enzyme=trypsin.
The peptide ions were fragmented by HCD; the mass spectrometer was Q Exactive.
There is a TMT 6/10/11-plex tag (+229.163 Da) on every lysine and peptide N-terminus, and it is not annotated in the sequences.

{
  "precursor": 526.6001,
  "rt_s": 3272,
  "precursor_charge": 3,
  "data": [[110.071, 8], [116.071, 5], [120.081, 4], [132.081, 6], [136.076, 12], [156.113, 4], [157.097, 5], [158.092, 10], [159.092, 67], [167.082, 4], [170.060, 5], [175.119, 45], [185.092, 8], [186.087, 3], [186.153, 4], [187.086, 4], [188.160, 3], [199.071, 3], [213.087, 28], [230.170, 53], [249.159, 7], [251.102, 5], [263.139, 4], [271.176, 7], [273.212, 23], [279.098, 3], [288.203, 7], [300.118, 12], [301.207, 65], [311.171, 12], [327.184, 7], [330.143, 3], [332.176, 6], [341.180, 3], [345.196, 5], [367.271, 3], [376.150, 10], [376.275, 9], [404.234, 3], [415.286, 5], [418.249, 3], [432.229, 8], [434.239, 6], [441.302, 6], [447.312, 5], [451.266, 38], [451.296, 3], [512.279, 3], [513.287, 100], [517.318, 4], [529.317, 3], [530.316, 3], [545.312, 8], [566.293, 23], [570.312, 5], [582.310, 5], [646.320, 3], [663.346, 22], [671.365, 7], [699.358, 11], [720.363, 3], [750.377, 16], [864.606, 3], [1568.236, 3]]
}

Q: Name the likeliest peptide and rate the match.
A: {"APDWESPDYLR": "99%"}

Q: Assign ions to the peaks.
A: 136.076: immonium Y, 157.097: internal SP-CO, 158.092: y1-NH3, 159.092: immonium W, 167.082: internal SP-H2O, 175.119: y1, 185.092: internal SP, 213.087: internal PD, 230.170: intact tag, 251.102: internal DY-CO, 271.176: y2-NH3, 273.212: a1, 279.098: internal DY, 288.203: y2, 300.118: internal SPD, 301.207: b1, 332.176: y5++, 376.150: internal PDY, 434.239: y3-NH3, 451.266: y3, 513.287: b3, 566.293: y4, 646.320: y5-NH3, 663.346: y5, 750.377: y6

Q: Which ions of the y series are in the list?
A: y1, y2, y3, y4, y5 and y6.

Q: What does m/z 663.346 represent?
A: m/z 663.346 is identified as y5, representing the last 5 residues (PDYLR), charge 1+.

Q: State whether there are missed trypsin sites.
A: No, none.

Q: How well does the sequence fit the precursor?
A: theoretical_mz=526.5981; error=+3.8 ppm.